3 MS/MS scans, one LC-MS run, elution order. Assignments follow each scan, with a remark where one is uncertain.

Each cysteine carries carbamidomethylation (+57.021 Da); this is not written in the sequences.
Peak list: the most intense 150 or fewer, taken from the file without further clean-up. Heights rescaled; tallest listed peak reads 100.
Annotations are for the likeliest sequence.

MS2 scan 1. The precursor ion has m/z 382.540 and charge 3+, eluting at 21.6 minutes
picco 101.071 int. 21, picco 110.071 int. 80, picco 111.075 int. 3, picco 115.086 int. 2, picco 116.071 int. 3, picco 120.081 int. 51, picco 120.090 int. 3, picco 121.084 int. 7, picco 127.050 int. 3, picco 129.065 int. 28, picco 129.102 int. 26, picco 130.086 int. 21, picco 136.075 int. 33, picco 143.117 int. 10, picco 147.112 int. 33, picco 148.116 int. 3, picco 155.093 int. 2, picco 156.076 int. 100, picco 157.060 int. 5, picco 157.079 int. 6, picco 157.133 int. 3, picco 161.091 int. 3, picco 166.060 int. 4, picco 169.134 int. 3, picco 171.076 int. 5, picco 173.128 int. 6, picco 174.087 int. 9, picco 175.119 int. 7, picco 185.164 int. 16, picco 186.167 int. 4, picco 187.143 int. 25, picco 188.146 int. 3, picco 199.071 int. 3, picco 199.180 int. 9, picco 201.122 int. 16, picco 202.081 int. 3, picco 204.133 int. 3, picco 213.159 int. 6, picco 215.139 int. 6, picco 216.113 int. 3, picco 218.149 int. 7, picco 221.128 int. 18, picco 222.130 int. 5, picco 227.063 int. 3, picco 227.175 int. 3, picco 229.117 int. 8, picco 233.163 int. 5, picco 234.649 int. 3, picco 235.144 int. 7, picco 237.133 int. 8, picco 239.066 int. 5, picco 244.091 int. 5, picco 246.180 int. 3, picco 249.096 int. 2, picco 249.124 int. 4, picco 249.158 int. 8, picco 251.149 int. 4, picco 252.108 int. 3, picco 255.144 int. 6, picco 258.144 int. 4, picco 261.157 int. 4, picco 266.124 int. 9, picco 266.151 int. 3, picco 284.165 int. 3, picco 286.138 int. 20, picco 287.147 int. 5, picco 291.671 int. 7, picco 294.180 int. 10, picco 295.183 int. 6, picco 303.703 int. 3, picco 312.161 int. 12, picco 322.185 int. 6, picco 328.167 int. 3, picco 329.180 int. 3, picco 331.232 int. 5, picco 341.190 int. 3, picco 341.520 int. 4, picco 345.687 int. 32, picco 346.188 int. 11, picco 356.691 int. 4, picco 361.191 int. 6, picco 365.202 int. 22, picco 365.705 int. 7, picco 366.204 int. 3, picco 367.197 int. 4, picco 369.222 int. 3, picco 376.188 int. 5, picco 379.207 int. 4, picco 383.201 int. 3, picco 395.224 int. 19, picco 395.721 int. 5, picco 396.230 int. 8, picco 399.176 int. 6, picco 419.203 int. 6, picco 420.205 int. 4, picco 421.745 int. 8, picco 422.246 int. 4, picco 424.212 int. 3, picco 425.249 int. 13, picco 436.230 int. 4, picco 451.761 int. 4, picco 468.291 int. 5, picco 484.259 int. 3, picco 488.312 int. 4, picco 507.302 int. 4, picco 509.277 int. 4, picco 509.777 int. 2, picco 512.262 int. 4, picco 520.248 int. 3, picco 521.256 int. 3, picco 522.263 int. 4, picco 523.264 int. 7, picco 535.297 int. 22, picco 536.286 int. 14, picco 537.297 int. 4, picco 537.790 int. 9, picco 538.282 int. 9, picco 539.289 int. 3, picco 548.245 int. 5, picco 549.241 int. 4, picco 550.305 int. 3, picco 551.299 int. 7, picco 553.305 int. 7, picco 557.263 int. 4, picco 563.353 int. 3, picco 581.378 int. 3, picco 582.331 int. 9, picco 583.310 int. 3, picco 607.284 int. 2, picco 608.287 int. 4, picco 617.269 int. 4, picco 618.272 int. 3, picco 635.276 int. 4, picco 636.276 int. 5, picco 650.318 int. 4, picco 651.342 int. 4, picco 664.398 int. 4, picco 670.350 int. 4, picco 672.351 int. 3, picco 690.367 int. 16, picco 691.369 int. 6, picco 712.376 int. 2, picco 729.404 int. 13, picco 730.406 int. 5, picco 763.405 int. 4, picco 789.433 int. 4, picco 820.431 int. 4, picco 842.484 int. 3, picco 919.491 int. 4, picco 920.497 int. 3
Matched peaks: 101.071 a2, 110.071 Imm-H, 111.075 Imm-H iso1, 129.065 b2, 156.076 y1, 157.079 y1 iso1, 237.133 y2-H2O, 244.091 b3, 255.144 y2, 286.138 int. GDL, 312.161 y3, 345.687 y6++, 346.188 y6++ iso1, 379.207 int. HQI, 395.224 y7++, 425.249 y4, 436.230 int. HQIG, 451.761 y8++, 509.277 y9++, 509.777 y9++ iso1, 536.286 y5-NH3, 537.790 y10++, 553.305 y5, 690.367 y6, 691.369 y6 iso1, 789.433 y7
Rank 1: AGDLVHQIGVH
Chance of being right: 99%
Bond coverage: 10 of 10
Precursor neutral mass: 1144.598 Da

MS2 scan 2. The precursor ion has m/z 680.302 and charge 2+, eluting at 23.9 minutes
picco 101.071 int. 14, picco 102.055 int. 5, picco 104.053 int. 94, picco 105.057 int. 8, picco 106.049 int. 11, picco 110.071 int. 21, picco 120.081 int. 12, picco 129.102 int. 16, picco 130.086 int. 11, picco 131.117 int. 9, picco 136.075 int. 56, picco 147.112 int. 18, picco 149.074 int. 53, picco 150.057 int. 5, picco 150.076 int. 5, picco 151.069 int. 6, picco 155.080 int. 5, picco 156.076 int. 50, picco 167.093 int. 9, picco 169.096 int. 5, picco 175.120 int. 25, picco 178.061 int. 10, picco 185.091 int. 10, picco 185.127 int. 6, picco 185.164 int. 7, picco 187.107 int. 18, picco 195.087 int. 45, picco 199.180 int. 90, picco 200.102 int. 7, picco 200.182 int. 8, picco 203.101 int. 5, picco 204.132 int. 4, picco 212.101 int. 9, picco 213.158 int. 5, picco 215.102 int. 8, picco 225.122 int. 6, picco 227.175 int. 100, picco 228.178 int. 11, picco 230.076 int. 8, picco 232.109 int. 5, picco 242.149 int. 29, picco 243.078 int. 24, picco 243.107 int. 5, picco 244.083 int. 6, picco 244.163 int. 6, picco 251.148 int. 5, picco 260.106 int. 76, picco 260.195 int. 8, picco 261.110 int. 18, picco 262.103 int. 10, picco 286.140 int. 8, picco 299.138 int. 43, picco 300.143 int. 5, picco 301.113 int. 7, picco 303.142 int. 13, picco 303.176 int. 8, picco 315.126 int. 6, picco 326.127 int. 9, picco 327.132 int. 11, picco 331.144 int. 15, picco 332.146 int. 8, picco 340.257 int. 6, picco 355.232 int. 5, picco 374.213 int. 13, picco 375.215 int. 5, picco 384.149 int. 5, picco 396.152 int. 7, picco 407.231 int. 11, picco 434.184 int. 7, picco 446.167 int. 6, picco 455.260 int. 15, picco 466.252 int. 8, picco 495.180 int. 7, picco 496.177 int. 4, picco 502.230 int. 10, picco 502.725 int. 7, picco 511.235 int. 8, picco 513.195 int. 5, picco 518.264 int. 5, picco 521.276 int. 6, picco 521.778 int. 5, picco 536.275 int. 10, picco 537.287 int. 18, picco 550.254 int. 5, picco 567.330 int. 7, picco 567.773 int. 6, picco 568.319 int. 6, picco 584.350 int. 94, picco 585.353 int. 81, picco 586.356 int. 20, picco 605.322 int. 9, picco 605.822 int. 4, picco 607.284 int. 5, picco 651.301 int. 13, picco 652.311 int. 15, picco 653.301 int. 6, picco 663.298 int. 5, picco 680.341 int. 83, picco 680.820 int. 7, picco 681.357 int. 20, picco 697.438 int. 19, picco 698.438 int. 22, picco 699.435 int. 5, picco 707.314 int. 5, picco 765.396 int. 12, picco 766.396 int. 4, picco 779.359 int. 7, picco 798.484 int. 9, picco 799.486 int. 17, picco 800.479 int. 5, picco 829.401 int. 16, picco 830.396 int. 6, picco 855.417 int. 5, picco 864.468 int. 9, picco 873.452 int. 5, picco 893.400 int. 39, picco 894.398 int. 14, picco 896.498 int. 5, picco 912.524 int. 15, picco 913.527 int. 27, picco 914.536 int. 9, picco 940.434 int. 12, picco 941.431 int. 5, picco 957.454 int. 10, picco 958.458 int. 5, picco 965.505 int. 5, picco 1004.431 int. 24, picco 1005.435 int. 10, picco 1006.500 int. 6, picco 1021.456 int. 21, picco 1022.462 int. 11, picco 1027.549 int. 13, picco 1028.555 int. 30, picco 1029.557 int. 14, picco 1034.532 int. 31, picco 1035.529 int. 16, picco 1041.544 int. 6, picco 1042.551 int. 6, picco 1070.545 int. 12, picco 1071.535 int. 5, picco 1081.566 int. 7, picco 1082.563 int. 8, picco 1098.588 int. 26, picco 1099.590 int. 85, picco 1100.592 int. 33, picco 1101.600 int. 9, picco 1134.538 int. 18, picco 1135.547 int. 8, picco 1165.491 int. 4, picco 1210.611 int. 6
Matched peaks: 104.053 Imm-M, 105.057 Imm-M iso1, 110.071 Imm-H, 120.081 Imm-F, 156.076 y1, 167.093 a2, 195.087 b2, 303.142 y2, 326.127 b3, 434.184 y3, 707.314 y6
Rank 1: GHMNNVSSVMFH
Chance of being right: 65%
Precursor neutral mass: 1358.589 Da

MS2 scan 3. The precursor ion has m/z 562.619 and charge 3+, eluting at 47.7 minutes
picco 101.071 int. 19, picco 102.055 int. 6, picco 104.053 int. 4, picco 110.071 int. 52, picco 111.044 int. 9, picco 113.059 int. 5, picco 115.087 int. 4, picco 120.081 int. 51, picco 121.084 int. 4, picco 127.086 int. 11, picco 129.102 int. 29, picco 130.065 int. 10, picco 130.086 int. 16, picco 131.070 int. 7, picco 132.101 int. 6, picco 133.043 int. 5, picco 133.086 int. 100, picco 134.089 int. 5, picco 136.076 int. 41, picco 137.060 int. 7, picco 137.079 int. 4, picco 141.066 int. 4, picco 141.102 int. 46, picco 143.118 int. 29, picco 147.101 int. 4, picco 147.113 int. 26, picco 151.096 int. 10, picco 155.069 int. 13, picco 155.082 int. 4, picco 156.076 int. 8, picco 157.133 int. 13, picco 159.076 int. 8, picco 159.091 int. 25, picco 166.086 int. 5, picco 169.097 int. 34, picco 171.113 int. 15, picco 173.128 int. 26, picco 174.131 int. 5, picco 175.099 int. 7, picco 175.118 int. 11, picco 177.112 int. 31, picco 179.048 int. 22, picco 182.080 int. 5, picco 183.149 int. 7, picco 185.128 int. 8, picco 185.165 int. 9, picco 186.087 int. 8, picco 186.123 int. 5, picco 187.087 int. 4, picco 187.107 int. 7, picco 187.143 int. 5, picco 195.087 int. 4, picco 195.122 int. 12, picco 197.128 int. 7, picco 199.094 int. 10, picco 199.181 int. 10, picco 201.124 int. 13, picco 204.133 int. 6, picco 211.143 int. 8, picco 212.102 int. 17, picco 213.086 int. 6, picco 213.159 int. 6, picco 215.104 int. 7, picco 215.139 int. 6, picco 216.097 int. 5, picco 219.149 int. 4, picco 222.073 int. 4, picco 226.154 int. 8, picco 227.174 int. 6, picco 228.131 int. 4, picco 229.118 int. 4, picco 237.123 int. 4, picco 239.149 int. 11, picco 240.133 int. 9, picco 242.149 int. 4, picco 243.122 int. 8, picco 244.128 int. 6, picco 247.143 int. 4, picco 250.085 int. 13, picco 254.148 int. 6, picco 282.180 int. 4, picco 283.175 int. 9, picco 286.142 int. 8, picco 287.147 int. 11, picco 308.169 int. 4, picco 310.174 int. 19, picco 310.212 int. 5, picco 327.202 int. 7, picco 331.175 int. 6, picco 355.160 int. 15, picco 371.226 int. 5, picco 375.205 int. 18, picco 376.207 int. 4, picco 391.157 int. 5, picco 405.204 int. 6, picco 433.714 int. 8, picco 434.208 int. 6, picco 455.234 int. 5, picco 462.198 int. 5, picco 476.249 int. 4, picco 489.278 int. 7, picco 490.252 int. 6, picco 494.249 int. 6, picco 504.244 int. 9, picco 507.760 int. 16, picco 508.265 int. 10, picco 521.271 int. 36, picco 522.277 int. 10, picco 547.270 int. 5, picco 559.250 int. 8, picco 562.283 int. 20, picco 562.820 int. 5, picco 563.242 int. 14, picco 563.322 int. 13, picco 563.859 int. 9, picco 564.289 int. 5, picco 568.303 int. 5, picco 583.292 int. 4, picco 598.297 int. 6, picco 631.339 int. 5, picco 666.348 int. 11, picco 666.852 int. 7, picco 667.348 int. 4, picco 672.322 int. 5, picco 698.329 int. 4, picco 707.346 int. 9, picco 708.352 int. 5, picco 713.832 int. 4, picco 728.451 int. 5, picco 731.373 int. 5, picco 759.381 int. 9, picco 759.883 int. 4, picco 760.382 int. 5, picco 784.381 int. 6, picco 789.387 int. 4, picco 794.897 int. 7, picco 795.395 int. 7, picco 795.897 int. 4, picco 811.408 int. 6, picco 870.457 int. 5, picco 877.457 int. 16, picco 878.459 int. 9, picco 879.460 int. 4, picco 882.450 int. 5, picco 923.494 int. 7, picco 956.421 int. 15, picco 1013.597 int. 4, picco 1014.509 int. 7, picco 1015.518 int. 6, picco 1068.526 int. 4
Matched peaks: 110.071 Imm-H, 120.081 Imm-F, 121.084 Imm-F iso1, 129.102 y1-H2O, 130.086 y1-NH3, 136.076 Imm-Y, 137.079 Imm-Y iso1, 141.102 a2, 147.113 y1, 159.091 Imm-W, 169.097 b2, 240.133 b3, 308.169 int. GIH, 310.174 y2, 355.160 b4, 405.204 b8++, 433.714 b9++, 490.252 b10++, 494.249 int. HGLW, 504.244 y4-NH3, 507.760 y8++, 508.265 y8++ iso1, 521.271 y4, 522.277 y4 iso1, 559.250 b6, 583.292 b11++, 666.348 y11++, 666.852 y11++ iso1, 667.348 y11++ iso2, 707.346 y5, 708.352 y5 iso1, 759.381 y13++, 759.883 y13++ iso1, 760.382 y13++ iso2, 794.897 y14++, 795.395 y14++ iso1, 795.897 y14++ iso2, 877.457 y7, 878.459 y7 iso1, 879.460 y7 iso2, 1014.509 y8, 1015.518 y8 iso1
Rank 1: PAADFGIHGLWPNYK
Chance of being right: 99%
Bond coverage: 12 of 14
Precursor neutral mass: 1684.835 Da

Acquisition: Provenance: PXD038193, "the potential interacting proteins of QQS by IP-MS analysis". In terms of species, the sample is from Arabidopsis thaliana. The study looks for proteins that interact with QQS in Arabidopsis anthers at flower stages 12-15. Anthers from plants overexpressing tagged QQS (35S:QQS-Flag or 35S:QQS-GFP) and from wild type were immunoprecipitated with anti-FLAG or anti-GFP and analysed by MS. Wild type serves as the background control for each tag. Conditions of this sample: material: anthers; time: flower stage 12-15; genotype: wild type; extract: anti-FLAG immunoprecipitation. The protein sample was treated with trypsin for digestion. Instrument: LTQ, HCD.